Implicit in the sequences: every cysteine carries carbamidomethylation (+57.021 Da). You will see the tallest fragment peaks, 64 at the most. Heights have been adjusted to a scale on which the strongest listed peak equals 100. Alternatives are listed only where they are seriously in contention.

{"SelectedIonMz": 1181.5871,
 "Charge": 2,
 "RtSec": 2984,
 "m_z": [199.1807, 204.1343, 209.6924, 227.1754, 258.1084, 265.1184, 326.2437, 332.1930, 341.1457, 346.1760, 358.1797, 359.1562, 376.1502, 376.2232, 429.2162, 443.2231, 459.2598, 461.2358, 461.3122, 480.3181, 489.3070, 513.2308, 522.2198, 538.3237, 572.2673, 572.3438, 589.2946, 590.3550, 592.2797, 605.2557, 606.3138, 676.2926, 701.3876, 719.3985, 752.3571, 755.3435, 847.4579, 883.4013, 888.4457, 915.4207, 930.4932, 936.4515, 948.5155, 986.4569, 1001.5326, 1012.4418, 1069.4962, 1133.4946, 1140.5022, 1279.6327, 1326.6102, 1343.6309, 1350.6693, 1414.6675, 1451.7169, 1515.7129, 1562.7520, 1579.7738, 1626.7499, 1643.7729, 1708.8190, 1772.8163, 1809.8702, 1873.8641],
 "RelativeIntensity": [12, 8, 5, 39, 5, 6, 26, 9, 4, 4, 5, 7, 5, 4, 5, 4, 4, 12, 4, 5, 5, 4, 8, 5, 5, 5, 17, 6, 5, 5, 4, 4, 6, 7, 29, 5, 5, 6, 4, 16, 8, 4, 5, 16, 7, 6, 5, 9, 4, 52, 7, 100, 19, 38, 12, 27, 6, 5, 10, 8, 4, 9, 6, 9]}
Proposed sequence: LLVYTEQTAPLM(ox)AYYQEQGK
Estimated confidence: 0.99
PTMs: oxidation on M12; Calculated mass: 2361.1562 Da; Precursor mass error: +1.4 ppm; Bonds covered: 16 of 19; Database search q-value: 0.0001; Protein: Adenylate kinase 1 (adk1, P73302); Protein's organism: Synechocystis sp.; Order not shown by the fragments: P10-L11, G19-K20
Fragment matches: y2 at 204.1343, y3 at 332.1930, y4 at 461.2358, y5 at 589.2946, y6 at 752.3571, y7 at 915.4207, y8 at 986.4569, y9 at 1133.4946, y11 at 1343.6309, y12 at 1414.6675, y13 at 1515.7129, y14 at 1643.7729, y15 at 1772.8163, y16 at 1873.8641, b2 at 227.1754, b3 at 326.2437, b4 at 489.3070, b5 at 590.3550, b6 at 719.3985, b7 at 847.4579, y4-H2O at 443.2231, y5-NH3 at 572.2673, y9-CH4SO at 1069.4962, y11-CH4SO at 1279.6327, y11-NH3 at 1326.6102, y12-CH4SO at 1350.6693, y13-CH4SO at 1451.7169, y14-CH4SO at 1579.7738, y14-NH3 at 1626.7499, y15-CH4SO at 1708.8190, y16-CH4SO at 1809.8702, b5-H2O at 572.3438, b6-H2O at 701.3876, b8-H2O at 930.4932, b9-H2O at 1001.5326, a2 at 199.1807, a4 at 461.3122, int. EQ at 258.1084, int. YT at 265.1184, int. TEQ-H2O at 341.1457, int. PLM(ox) at 358.1797, int. TEQ at 359.1562, int. LVY at 376.2232, int. APLM(ox) at 429.2162, int. YTEQ at 522.2198, int. PLM(ox)AY at 592.2797, int. PLM(ox)AYY at 755.3435

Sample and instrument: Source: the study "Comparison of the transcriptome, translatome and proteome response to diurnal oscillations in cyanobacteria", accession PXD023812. Origin (species): Synechocystis sp. PCC 6803 substr. GT-I. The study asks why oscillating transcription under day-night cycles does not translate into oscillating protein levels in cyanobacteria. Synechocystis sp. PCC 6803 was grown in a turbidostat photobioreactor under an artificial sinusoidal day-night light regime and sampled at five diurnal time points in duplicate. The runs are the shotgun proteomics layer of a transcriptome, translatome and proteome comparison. Sample conditions: strain: PCC 6803 substrain GT-I; material: cells; medium: BG-11; setting: turbidostat photobioreactor, artificial day-night light regime, 7% CO2. The peptides come from proteins digested with trypsin. Tandem mass spectra were obtained on Q Exactive HF by means of HCD fragmentation.